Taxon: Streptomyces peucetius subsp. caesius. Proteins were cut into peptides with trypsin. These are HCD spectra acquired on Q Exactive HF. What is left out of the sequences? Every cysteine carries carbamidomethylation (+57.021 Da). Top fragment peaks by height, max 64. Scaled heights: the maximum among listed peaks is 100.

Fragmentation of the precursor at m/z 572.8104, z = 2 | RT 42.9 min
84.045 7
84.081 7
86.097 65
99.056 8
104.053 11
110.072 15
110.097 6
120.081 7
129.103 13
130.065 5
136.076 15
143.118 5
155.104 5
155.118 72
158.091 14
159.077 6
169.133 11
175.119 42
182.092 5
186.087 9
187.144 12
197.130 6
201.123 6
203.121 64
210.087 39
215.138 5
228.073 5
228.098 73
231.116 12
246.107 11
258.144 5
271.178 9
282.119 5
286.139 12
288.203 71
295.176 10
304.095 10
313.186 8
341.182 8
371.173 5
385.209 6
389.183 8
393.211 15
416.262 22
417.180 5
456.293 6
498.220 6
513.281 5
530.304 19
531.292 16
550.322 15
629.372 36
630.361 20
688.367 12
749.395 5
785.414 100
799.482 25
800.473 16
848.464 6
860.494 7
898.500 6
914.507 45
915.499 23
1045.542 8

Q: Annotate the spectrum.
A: 175.119 [y(1) +R] | 288.203 [y(2) +L] | 416.262 [y(4) +GA] | 530.304 [y(5) +N] | 629.372 [y(6) +V] | 799.482 [y(8) +GL] | 914.507 [y(9) +D] | 1045.542 [y(10) +M] | 231.116 [b(2) +VM] | 158.091 [y(1)-NH3] | 271.178 [y(2)-NH3] | 513.281 [y(5)-NH3] | 203.121 [a(2)] | 286.139 [int(DGL)] | 304.095 [int(MDG)] | 385.209 [int(DGLV)] | 417.180 [int(MDGL)] | 86.097 [imm L/I] | 104.053 [imm M]

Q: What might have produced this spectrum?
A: VMDGLVNGALR (0.99)

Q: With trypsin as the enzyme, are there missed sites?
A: None present.

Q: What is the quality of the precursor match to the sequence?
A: The deviation from the calculated m/z of 572.8108 is -0.7 ppm.